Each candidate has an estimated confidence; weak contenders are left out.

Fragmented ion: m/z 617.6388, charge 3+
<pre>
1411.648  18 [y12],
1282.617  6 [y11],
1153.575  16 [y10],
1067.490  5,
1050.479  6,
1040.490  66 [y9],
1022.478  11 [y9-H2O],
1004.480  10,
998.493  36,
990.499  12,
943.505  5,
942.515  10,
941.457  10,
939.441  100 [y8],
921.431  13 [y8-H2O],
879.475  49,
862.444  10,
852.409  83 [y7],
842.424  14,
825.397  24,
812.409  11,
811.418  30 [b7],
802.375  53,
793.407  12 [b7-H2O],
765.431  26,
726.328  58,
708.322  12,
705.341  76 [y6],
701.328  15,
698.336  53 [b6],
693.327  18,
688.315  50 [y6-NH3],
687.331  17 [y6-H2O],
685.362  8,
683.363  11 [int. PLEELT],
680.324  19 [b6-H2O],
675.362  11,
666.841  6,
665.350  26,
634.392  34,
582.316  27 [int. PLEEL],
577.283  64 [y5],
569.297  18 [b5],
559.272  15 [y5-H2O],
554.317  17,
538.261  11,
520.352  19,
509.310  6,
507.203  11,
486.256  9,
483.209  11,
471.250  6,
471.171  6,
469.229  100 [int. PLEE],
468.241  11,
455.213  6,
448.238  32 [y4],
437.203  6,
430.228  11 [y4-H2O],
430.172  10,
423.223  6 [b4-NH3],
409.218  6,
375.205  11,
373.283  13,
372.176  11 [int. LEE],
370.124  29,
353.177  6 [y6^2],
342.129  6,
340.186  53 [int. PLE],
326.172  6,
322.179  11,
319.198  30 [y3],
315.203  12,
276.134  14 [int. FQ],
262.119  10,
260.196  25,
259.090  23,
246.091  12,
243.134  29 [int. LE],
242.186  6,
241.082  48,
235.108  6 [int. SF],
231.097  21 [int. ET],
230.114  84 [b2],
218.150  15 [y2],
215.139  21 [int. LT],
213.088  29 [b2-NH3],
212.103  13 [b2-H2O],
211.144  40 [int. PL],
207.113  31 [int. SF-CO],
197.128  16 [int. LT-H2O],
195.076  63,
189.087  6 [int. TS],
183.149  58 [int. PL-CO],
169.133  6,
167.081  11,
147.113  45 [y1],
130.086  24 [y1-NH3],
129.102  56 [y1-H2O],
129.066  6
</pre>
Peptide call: TQPLEELTSFQEETAK - 0.99
Modified residues: none
Monoisotopic mass: 1849.8945 Da
Precursor error: +0.0 ppm
Explained intensity: 62%
Bonds covered: 13 of 15
Protein: Proliferation marker protein Ki-67 (Mki67, E9PVX6)
Measured neutral mass: 1849.895 Da
Order not fixed by the main ion series: T1-Q2, P3-L4
Likely also present: EEELKDVQNMNFLLK/3 at m/z 617.32, with b2 259.090, y2 260.196, y3 373.283, y4 520.352, y5 634.392, y6 765.431, y7 879.475

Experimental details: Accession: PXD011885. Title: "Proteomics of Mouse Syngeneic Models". Origin (species): Mus musculus. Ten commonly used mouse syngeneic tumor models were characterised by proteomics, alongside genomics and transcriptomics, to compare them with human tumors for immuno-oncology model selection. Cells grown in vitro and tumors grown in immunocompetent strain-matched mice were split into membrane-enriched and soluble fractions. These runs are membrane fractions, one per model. Sample details: strain: LLCsr; tumor type: lung cancer; extract: membrane-enriched fraction. Proteins were proteolysed with trypsin. Setup: Q Exactive, HCD.